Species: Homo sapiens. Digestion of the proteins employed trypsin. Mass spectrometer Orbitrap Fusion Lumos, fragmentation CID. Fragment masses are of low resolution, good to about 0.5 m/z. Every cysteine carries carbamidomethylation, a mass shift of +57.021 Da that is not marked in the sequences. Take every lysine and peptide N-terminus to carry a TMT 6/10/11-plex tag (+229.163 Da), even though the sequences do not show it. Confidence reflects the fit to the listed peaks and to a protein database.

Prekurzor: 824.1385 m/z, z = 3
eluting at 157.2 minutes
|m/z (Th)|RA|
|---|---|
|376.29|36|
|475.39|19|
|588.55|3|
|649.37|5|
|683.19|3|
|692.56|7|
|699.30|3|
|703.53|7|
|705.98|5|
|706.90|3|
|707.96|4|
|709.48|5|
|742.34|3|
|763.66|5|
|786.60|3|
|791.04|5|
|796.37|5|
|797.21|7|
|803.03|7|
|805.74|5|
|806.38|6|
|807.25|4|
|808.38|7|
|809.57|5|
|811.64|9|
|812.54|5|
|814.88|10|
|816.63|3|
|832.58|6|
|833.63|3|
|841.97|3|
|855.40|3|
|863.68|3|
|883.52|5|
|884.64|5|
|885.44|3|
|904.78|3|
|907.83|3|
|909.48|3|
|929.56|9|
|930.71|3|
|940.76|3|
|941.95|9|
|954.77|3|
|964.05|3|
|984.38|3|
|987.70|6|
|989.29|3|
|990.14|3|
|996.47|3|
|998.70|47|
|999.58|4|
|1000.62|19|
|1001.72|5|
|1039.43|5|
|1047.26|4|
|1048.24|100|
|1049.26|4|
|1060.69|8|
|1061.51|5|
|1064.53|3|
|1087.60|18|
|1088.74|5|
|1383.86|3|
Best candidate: SLEQELASPILDIEDLVK, probability 99%
Modified residues: only the fixed ones
Calculated mass: 2469.3984 Da
Mass error: -1.9 ppm
Residues whose order the peaks leave open: S1-E5, P9-I10, D12-I13
Annotated peaks: [(376.29, "y1 +K"), (475.39, "y2 +V"), (588.55, "y3 +L"), (703.53, "y4 +D"), (832.58, "y5 +E"), (1060.69, "y7 +DI"), (1383.86, "y10 +PIL"), (692.56, "y10(2+)"), (816.63, "b5"), (929.56, "b6 +L"), (1000.62, "b7 +A"), (1087.60, "b8 +S"), (649.37, "b10(2+) +PI"), (705.98, "b11(2+) +L"), (941.95, "b15(2+)"), (998.70, "b16(2+) +L"), (1048.24, "b17(2+) +V"), (833.63, "y5 13C"), (930.71, "b6 13C"), (1001.72, "b7 13C"), (1061.51, "y7 13C"), (1088.74, "b8 13C")]